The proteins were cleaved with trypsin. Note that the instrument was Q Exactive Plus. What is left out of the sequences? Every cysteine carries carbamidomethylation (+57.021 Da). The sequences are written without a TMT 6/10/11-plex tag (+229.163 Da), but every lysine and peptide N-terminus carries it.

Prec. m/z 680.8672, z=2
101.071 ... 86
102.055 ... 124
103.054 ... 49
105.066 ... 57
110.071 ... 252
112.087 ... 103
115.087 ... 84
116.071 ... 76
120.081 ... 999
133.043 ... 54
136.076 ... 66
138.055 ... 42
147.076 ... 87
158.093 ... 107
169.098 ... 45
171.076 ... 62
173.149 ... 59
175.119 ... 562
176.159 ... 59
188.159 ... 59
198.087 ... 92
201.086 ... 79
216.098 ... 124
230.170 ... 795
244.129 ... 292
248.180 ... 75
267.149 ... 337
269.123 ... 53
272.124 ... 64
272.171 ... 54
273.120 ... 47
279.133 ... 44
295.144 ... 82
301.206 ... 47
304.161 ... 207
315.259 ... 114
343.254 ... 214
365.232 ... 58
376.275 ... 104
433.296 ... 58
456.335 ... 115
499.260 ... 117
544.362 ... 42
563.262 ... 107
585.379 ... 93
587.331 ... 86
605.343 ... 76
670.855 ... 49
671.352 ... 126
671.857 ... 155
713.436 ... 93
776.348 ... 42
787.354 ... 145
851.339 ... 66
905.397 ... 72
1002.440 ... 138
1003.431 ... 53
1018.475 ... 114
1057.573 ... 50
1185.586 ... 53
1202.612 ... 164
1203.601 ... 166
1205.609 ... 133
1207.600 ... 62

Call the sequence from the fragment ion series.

Precursor m/z 680.8672 at 2+ works out to 1359.720 Da neutral mass.

In the y series, reading runs from the C-terminus and begins at water plus a proton (19.018):
y1 175.119: +156.101 = R
y2 304.161: +129.042 = E
y? 776.348: +472.187 = residues not identified by this step
y? 905.397: +129.049 = E
y? 1018.475: +113.078 = L/I
Spacing between the final y ion and MH+: 342.25 = L/I with the terminal +229.16

Starting from a proton (1.007), the b series reads from the N-terminus:
b1 343.254: +342.247 = L/I with the terminal +229.16
b2 456.335: +113.081 = L/I
b3 585.379: +129.044 = E
b4 713.436: +128.057 = Q
b? 1057.573: +344.137 = residues not identified by this step
Delta (MH+ - H2O - last b): 285.14 = a gap consistent with E + R, or V + W

Partial sequence: LLEQ<344.137>ER. Each L may be isoleucine.

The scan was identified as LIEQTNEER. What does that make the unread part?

344.137 = TNE (calculated 344.133)
Peptide mass: 1359.720 Da (calculated).

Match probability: 0.99
Matched peaks: 230.17: intact tag, 175.12: y(1), 343.25: b(1), 304.16: y(2), 671.86: prec-H2O²⁺, 102.06: imm. E, 456.34: b(2), 1018.48: y(8), 315.26: a(1), 158.09: y(1)-NH3, 112.09: imm. R-NH3, 713.44: b(4), 585.38: b(3), 101.07: imm. Q, 905.40: y(7), 1057.57: b(7), 776.35: y(6)